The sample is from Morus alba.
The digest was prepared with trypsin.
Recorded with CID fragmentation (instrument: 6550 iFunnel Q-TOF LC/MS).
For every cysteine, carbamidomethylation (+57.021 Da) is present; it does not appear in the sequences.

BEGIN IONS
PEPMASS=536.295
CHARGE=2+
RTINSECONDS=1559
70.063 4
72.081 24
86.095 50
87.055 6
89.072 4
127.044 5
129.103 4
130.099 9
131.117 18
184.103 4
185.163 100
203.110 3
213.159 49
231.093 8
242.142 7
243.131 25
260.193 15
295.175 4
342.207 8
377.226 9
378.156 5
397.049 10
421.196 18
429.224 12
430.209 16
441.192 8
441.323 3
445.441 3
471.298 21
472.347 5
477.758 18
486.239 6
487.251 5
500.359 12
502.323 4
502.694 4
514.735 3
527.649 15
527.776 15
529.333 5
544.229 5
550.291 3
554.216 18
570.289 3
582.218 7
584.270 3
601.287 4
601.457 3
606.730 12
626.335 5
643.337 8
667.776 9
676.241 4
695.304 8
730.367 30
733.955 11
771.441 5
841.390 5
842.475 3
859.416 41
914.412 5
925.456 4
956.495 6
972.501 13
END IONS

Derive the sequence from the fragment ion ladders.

In neutral form, the 2+ precursor at m/z 536.295 has a mass of 1070.575 Da.

y series, read from the C-terminus, starting from water plus a proton (19.018):
y2 260.193: +241.175 = a gap (could be K + L/I, in either order)
y4 471.298: +211.105 = a gap (could be N + P, in either order)
y6 643.337: +172.039 = a gap (could be D + G, in either order)
y7 730.367: +87.030 = S
y8 859.416: +129.049 = E
y9 972.501: +113.085 = L/I
Subtract the last y ion from the whole peptide (MH+): 99.08 = V

The b ladder begins at 1.007 (a proton) and is read from the N-terminus:
b2 213.159: +212.152 = a gap (could be L/I + V, in either order)
b3 342.207: +129.048 = E
b 601.287: +259.080 = a gap (could be C(+57.02) + V, or M + Q, in either order)
b 925.456: +324.169 = a stretch of undetermined residues
Delta mass, final b ion to full peptide (MH+ minus water): 128.12 = K

Across the two ladders, b 925.456 to the complement of y 260.193: 113.06 = L/I

Combined: VLES(172.039 Da)(211.105 Da)LK. These steps give only the mass of each gap. L = Leu or Ile.

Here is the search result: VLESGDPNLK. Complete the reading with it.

GD weighs 172.048, for the gap of 172.039.
PN weighs 211.096, for the gap of 211.105.
Peptide mass: 1070.561 Da (calculated).

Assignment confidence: 90%
Fragment ions: imm P at 70.06 | imm V at 72.08 | imm L/I at 86.10 | imm N at 87.06 | y1-18 at 129.10 | a2 at 185.16 | b2 at 213.16 | LE internal at 243.13 | y2 at 260.19 | b3 at 342.21 | y8^2+ at 430.21 | y4 at 471.30 | y9-18^2+ at 477.76 | precursor-17^2+ at 527.78 | b6 at 601.29 | y6 at 643.34 | y7 at 730.37 | y8-18 at 841.39 | y8 at 859.42 | b9 at 925.46 | y9 at 972.50